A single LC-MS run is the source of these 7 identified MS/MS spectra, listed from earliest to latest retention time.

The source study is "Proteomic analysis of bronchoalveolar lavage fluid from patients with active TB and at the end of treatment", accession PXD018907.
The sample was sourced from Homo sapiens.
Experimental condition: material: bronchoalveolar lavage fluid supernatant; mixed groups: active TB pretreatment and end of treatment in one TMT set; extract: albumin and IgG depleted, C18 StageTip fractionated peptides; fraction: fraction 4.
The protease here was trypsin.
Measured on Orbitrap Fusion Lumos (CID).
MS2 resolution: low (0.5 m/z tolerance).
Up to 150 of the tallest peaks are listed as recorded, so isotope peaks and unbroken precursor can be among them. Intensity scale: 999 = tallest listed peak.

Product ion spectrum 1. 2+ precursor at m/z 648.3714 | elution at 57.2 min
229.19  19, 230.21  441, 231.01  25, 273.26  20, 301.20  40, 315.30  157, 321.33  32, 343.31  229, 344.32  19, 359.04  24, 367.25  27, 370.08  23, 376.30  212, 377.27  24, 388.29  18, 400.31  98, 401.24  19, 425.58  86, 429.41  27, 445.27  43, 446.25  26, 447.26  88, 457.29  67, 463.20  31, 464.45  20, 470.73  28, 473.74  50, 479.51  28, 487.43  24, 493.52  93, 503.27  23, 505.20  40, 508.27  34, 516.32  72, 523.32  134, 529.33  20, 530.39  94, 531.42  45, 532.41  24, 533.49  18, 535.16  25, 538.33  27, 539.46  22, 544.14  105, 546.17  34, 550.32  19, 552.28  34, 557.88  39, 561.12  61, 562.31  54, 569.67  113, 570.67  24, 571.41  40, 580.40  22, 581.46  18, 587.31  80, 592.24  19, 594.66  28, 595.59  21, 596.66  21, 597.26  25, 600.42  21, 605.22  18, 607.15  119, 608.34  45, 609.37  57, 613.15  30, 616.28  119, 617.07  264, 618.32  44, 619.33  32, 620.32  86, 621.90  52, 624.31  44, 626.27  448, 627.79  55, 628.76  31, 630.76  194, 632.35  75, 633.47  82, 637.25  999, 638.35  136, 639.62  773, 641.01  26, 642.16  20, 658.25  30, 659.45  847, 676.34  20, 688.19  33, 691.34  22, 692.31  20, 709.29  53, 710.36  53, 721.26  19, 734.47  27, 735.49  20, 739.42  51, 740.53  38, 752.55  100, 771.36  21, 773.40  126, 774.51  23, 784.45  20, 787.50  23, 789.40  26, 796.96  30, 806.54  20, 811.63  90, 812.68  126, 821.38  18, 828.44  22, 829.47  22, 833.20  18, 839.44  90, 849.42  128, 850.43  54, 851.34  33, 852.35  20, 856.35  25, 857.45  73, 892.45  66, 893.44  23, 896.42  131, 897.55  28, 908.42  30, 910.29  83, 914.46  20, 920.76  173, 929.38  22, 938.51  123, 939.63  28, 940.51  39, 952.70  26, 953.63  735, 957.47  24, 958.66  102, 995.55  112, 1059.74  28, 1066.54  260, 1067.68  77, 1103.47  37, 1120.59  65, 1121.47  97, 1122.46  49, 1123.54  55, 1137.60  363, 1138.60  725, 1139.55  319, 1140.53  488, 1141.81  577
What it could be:
1. (tmt)-LGGSDNFK(tmt) (firm)
Ion assignments: 637.25 y3, 659.45 b5, 639.62 parent-H2O 2+, 953.63 y7, 343.31 b1, 376.30 y1, 315.30 a1, 638.35 y3 isotope, 523.32 y2, 896.42 y6, 773.40 b6, 752.55 y4, 400.31 b2, 839.44 y5, 620.32 y3-NH3, 457.29 b3, 897.55 y6 isotope, 429.41 a3, 734.47 y4-H2O, 377.27 y1 isotope, 774.51 b6 isotope, 401.24 b2 isotope

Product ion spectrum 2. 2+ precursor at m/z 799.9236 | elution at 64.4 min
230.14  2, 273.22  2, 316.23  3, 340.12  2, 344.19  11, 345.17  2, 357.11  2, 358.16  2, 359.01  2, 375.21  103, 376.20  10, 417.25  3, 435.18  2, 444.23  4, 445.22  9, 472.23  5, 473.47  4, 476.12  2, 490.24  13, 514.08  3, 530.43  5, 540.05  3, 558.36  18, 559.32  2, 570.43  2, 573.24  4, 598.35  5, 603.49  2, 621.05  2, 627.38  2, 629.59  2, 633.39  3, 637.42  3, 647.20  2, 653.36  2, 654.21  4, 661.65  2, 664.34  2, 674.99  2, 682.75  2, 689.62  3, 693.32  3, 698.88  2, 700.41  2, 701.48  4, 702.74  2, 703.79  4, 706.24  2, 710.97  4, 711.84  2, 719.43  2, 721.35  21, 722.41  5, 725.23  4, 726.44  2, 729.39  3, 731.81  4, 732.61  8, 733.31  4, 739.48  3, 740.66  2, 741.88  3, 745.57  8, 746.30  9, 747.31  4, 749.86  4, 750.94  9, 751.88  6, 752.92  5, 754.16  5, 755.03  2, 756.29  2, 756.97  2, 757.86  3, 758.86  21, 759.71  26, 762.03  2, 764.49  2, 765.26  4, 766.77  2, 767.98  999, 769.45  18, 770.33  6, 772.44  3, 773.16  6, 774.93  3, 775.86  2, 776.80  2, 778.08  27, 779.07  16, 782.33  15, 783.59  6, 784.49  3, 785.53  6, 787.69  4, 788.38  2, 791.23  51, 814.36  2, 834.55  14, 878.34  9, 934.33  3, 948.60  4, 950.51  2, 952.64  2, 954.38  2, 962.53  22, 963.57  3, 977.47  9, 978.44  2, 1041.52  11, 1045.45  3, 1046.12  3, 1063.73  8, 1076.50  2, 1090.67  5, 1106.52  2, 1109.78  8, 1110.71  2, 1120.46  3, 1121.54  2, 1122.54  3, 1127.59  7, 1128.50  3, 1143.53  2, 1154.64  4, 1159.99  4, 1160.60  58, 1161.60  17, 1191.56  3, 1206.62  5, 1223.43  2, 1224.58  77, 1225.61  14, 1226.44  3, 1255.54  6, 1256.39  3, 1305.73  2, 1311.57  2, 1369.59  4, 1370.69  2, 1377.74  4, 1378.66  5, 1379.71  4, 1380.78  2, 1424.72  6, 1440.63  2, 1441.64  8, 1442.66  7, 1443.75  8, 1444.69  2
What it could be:
1. (tmt)-NTLYLQM(ox)N(deam)SLR (firm)
Ion assignments: 375.21 y3, 1224.58 b8, 962.53 b6, 721.35 b4, 1225.61 b8 isotope, 376.20 y3 isotope, 722.41 b4 isotope, 963.57 b6 isotope

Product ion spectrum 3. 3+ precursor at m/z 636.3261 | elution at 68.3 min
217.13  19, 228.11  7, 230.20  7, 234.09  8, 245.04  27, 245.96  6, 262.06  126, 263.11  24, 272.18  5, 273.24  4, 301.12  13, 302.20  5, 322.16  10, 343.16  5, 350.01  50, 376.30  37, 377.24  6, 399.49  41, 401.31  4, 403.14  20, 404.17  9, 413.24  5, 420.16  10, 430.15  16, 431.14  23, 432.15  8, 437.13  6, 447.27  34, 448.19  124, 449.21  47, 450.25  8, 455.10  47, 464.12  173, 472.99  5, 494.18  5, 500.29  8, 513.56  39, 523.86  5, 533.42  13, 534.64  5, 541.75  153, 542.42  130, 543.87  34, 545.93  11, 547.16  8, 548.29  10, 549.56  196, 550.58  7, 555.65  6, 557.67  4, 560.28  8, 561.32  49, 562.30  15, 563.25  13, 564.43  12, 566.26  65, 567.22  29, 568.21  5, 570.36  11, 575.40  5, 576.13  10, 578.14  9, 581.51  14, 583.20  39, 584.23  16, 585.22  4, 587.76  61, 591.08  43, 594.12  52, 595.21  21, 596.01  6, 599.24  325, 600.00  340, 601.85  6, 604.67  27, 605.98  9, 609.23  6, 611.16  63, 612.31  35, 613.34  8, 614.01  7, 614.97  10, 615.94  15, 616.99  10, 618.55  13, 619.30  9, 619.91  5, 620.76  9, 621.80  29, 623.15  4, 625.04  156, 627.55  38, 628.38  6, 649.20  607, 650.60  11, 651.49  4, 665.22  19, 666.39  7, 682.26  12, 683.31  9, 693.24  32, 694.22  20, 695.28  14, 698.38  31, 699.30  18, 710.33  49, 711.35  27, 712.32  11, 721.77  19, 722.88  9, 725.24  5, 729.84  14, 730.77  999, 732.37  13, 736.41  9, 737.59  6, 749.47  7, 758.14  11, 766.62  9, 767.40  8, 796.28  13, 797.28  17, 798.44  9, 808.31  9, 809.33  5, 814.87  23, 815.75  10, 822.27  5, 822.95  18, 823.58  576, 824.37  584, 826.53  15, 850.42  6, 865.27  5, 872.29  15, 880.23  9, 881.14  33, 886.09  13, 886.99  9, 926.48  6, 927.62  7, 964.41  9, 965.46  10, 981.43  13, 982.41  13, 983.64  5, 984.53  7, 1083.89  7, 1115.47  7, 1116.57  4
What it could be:
1. FNWYVDGVEVHNAK(tmt) (firm)
Ion assignments: 730.77 b12 2+ or y11 2+, 649.20 y10 2+, 823.58 y12 2+, 599.24 y9 2+, 549.56 y12 3+, 464.12 y6 2+, 541.75 y8 2+, 262.06 b2, 448.19 b3, 611.16 b4, 594.12 b4-NH3, 561.32 y3, 710.33 b5, 449.21 b3 isotope, 583.20 a4, 376.30 y1, 447.27 y2, 693.24 b5-NH3, 698.38 y4, 711.35 b5 isotope, 245.04 b2-NH3, 431.14 b3-NH3, 595.21 b4-NH3 isotope, 699.30 y4 isotope, 562.30 y3 isotope, 432.15 b3-NH3 isotope, 377.24 y1 isotope

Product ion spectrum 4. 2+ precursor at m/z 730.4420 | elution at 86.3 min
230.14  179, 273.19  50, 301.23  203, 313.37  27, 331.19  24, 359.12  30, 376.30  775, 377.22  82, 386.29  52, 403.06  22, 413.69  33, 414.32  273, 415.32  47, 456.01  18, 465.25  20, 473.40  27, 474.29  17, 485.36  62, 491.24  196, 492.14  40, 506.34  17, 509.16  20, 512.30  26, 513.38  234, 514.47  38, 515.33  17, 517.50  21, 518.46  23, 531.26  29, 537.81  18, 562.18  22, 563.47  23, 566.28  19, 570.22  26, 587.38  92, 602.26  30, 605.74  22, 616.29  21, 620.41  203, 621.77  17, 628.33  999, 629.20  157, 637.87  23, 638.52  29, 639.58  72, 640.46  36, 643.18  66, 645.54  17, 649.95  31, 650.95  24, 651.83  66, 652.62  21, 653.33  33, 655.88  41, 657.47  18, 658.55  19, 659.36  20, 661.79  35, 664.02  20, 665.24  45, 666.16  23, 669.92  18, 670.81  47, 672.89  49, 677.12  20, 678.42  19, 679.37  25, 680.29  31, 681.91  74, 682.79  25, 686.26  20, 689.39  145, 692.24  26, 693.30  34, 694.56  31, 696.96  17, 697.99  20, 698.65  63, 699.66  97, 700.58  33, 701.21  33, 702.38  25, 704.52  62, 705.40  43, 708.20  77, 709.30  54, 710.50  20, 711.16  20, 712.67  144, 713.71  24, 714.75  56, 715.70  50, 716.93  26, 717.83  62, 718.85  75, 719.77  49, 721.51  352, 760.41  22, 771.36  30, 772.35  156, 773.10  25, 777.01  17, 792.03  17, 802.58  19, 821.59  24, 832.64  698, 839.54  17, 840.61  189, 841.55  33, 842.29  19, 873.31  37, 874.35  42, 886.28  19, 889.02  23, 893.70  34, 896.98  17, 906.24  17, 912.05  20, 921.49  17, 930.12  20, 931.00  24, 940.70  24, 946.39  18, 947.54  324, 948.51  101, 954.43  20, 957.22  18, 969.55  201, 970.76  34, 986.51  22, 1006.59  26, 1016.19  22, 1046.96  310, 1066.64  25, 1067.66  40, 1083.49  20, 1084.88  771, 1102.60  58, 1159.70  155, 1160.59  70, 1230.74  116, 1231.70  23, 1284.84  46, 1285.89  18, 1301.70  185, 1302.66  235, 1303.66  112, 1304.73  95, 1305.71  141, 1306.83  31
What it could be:
1. (tmt)-ALVDVLEDK(tmt) (firm)
Ion assignments: 628.33 b4, 376.30 y1, 832.64 y5, 721.51 parent-H2O 2+, 947.54 y6, 414.32 b2, 513.38 b3, 620.41 y3, 301.23 b1, 969.55 b7, 491.24 y2, 840.61 b6, 629.20 b4 isotope, 1159.70 y8, 948.51 y6 isotope, 377.22 y1 isotope, 1160.59 y8 isotope, 485.36 a3, 386.29 a2, 273.19 a1, 415.32 b2 isotope, 492.14 y2 isotope, 514.47 b3 isotope, 841.55 b6 isotope, 1066.64 b8-H2O

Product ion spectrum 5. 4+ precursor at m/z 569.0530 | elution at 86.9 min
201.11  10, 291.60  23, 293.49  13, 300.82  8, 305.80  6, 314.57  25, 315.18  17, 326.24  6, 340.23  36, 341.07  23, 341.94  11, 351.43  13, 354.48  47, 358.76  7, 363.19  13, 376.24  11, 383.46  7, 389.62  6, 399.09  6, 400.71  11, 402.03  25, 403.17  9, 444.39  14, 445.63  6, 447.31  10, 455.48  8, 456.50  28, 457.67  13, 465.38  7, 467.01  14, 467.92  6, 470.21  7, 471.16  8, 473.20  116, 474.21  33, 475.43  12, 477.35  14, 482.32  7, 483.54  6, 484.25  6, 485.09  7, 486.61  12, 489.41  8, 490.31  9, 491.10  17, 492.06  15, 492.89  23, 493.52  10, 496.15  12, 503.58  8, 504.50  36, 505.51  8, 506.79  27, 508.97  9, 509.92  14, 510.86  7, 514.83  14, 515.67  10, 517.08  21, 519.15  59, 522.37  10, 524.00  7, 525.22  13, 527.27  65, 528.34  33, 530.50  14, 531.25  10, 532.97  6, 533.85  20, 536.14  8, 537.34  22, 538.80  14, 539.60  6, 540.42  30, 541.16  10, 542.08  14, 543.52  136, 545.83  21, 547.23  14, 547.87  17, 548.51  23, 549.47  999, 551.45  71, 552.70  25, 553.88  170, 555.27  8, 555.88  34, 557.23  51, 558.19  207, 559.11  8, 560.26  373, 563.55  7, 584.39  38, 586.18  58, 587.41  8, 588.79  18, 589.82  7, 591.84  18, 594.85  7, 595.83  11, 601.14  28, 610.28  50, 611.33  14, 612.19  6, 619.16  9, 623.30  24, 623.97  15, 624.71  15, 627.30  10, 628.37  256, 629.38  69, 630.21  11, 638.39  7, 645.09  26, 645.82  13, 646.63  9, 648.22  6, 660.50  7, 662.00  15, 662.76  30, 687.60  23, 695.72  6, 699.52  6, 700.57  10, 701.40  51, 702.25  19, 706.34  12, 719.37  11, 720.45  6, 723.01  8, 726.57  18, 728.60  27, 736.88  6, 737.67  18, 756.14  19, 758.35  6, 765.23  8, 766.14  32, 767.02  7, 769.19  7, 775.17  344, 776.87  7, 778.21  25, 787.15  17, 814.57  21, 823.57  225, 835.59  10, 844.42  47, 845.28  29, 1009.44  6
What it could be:
1. (tmt)-ILATPPQEDAPSVDIANIR plus an aluminium ion in place of three protons (+23.958 Da), site not determined (good)
Ion assignments: 775.17 y14 2+, 628.37 b4, 823.57 y15 2+, 473.20 y4, 629.38 b4 isotope, 527.27 b3, 701.40 y6, 844.42 b14 2+, 474.21 y4 isotope, 492.89 y9 2+, 702.25 y6 isotope

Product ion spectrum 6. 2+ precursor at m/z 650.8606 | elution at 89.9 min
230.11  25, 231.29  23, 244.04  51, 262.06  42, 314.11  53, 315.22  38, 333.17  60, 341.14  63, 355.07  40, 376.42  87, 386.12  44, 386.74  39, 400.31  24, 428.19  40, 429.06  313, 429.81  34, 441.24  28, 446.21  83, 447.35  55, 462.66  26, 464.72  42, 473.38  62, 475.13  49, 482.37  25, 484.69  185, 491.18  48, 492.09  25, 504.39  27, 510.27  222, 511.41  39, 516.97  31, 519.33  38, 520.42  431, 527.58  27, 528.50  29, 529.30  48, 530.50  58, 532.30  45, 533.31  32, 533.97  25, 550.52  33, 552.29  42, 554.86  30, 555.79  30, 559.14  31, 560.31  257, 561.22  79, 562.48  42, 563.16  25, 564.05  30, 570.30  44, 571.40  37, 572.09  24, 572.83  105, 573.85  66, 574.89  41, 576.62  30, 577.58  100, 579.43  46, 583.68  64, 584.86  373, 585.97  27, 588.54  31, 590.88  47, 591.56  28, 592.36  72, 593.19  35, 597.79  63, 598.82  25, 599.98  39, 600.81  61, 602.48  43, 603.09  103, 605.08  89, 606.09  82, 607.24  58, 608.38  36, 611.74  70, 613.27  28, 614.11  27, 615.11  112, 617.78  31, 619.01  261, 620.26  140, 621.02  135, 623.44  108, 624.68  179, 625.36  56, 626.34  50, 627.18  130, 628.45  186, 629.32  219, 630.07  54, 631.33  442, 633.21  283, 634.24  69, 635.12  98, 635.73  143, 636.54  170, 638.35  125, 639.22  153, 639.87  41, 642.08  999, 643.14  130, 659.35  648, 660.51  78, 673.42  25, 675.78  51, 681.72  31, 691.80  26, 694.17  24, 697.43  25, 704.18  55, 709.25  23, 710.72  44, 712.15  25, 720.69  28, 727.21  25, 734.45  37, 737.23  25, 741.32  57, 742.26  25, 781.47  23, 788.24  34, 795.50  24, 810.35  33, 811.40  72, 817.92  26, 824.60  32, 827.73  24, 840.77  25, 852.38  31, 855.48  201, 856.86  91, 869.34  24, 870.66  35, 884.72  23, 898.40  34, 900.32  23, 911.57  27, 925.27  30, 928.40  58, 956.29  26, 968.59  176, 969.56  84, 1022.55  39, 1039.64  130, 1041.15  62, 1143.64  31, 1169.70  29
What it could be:
1. (tmt)-C(cam)GLVPVLAEN (firm)
Ion assignments: 642.08 parent-H2O 2+, 659.35 b4, 631.33 a4, 560.31 b3, 855.48 b6, 968.59 b7, 1039.64 b8, 969.56 b7 isotope, 446.21 y4, 561.22 b3 isotope, 660.51 b4 isotope, 333.17 y3, 625.36 y6-NH3, 244.04 y2-H2O, 532.30 a3, 262.06 y2, 428.19 y4-H2O, 911.57 y9

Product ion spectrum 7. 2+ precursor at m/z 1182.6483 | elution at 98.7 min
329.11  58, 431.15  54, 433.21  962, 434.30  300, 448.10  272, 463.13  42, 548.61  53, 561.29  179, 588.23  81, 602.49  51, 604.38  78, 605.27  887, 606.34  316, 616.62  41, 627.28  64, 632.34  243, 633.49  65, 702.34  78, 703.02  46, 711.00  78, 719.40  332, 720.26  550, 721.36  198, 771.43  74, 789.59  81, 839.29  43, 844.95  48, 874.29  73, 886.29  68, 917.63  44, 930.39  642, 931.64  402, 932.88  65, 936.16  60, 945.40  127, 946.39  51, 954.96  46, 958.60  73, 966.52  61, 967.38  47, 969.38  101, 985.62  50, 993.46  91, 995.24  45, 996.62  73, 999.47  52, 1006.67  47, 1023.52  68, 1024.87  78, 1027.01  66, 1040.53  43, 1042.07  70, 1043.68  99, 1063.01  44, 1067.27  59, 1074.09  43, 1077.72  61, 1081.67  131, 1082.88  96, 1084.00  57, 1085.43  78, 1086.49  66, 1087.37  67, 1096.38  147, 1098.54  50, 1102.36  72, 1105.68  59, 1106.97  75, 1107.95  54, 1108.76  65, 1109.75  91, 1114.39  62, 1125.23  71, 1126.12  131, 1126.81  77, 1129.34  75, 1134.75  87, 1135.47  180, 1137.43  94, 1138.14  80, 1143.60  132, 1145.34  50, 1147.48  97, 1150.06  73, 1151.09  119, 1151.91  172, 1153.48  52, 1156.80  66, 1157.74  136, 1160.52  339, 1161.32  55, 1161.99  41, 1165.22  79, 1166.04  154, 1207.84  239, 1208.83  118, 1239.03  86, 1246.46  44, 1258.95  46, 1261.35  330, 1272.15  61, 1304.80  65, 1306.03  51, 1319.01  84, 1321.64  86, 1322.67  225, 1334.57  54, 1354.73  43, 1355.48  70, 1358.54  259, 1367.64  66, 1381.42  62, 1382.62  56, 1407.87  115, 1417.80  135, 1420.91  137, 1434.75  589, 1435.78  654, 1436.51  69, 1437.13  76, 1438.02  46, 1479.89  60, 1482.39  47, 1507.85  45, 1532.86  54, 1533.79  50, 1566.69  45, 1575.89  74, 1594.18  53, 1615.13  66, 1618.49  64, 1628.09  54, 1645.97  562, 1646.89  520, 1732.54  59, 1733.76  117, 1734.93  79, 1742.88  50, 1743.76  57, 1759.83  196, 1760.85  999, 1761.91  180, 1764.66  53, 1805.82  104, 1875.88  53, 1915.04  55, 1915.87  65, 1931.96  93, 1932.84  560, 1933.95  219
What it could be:
1. (tmt)-AFLASPEYVNLPIN(deam)GN(deam)GK(tmt) (firm)
Ion assignments: 433.21 y2, 605.27 y4, 1435.78 b11 isotope, 930.39 y7, 1434.75 b11, 1645.97 y13, 720.26 y5, 1646.89 y13 isotope, 719.40 b5, 606.34 y4 isotope, 434.30 y2 isotope, 448.10 b2, 632.34 b4, 721.36 y5 isotope, 1759.83 b14, 561.29 b3, 1157.74 y9, 1417.80 b11-NH3, 945.40 b7, 1043.68 y8, 1931.96 b16, 1321.64 b10, 588.23 y4-NH3, 604.38 a4, 1915.87 b16-NH3 isotope, 633.49 b4 isotope, 1743.76 b14-NH3 isotope, 1915.04 b16-NH3, 946.39 b7 isotope, 1742.88 b14-NH3